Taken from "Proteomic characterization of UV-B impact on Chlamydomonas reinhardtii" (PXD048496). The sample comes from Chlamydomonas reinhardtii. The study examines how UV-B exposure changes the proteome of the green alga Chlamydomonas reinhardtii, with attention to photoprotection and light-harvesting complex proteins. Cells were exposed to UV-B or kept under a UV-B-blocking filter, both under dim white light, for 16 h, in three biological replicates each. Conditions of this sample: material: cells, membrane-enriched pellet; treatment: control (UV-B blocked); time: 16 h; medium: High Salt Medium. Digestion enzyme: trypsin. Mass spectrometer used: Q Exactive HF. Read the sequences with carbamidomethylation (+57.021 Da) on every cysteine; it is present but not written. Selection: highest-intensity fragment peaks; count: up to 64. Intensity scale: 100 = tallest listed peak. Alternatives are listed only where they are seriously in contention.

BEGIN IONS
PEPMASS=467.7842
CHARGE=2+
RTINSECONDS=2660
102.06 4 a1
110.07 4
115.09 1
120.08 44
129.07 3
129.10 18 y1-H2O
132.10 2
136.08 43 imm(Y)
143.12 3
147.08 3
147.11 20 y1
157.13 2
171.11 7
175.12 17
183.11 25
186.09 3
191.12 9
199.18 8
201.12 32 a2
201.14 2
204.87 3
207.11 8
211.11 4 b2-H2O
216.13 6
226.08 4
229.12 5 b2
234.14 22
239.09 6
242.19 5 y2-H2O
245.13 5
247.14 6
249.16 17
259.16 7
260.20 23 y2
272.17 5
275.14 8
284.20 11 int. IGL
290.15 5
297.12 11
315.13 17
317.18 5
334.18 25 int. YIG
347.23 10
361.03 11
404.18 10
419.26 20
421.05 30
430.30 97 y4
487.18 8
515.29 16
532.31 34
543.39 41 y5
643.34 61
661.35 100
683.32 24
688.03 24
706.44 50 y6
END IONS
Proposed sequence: EVYIGLLK
Conf.: 0.98
Also possible: none found
PTMs: none; Chemical formula: C45H75N9O12; Monoisotopic mass: 933.5535 Da; Share of listed intensity explained: 38%; Organism: Chlamydomonas reinhardtii; Measured neutral mass: 933.554 Da